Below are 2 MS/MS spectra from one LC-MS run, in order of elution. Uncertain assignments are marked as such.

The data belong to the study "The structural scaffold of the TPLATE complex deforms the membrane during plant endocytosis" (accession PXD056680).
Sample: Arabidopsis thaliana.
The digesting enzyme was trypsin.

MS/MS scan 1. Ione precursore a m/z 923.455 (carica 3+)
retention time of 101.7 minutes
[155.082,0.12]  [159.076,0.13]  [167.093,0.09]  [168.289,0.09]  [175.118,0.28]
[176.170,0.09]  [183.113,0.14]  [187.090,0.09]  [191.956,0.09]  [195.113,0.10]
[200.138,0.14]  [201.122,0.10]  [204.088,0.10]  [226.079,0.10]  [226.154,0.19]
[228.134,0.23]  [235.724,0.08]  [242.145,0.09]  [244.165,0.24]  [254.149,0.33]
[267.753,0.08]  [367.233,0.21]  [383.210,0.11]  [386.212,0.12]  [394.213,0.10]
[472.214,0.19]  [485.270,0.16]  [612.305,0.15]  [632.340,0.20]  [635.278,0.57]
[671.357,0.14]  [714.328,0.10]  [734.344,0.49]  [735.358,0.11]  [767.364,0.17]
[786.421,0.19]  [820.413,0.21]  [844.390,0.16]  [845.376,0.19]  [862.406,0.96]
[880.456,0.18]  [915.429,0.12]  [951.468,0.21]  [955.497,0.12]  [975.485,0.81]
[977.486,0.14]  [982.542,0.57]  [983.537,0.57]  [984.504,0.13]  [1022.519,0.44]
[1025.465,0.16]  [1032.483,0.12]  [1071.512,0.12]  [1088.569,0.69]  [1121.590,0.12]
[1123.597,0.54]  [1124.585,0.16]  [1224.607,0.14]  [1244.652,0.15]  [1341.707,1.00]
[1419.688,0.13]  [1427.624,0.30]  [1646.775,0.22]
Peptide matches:
#1 KEQVFSTYSDNQPGVLIQVYE[Dehydrated]GER | 45%
#2 KEQVFSTYSDNQPGVLIQVYEGE[Dehydrated]R | 45%
Positional isomers that this scan does not fully resolve.
Marked peaks (best match): 1341.707 y(12); 862.406 y(7); 975.485 y(8); 1088.569 y(9); 635.278 y(5); 734.344 y(6); 254.149 internal PGV; 1427.624 b(12); 175.118 y(1); 228.134 internal QV; 367.233 internal PGVL; 820.413 b(7); 632.340 b(5); 845.376 y(7)-NH3; 472.214 y(4); 485.270 b(4); 844.390 y(7)-H2O; 1244.652 y(11); 671.357 y(12)++; 200.138 internal QV-CO; 155.082 internal PG; 714.328 b(12)++

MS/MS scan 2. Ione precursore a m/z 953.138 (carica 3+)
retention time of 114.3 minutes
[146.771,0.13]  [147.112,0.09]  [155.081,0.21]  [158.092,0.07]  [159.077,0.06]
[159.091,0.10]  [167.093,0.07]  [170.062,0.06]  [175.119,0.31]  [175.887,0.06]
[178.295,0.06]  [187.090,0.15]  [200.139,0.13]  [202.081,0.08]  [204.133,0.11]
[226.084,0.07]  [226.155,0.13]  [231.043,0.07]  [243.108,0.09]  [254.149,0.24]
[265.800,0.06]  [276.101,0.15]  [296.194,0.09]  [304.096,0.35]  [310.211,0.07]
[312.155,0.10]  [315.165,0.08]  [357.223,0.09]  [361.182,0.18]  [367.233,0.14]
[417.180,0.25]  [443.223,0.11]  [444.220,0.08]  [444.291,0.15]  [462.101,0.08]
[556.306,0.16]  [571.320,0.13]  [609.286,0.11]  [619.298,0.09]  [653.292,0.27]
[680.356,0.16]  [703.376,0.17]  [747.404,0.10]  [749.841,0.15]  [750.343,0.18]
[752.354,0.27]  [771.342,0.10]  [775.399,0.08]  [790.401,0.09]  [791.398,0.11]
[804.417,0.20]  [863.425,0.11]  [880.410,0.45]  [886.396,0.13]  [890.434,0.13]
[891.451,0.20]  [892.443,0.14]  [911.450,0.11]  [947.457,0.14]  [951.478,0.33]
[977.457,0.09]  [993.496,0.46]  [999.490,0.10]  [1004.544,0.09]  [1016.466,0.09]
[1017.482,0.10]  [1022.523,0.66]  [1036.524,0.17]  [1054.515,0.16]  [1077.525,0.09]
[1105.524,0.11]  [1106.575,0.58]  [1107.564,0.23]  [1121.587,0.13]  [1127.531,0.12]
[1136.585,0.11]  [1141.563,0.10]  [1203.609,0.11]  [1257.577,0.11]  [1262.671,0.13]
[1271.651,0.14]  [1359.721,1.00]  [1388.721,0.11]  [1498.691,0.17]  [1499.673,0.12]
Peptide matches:
#1 [Carbamidomethyl]-KEQIFSTYSDNQPGVLIQVYEGER | 45%
#2 KE[Carbamidomethyl]QIFSTYSDNQPGVLIQVYEGER | 20%
#3 K[Carbamidomethyl]EQIFSTYSDNQPGVLIQVYEGER | 5%
#4 something unlisted | 30%
Positional isomers that this scan does not fully resolve.
Marked peaks (best match): 1359.721 y(12); 1106.575 y(9); 993.496 y(8); 880.410 y(7); 175.119 y(1); 653.292 y(5); 752.354 y(6); 254.149 internal PGV; 155.081 internal PG; 891.451 b(7); 750.343 b(12)++ isotope; 361.182 y(3); 1498.691 b(12); 703.376 b(5); 1054.515 b(8); 556.306 b(4); 680.356 y(12)++; 749.841 b(12)++; 947.457 parent-NH3+++; 367.233 internal PGVL; 1262.671 y(11); 443.223 b(3); 243.108 internal NQ; 790.401 b(6); 315.165 b(2); 158.092 y(1)-NH3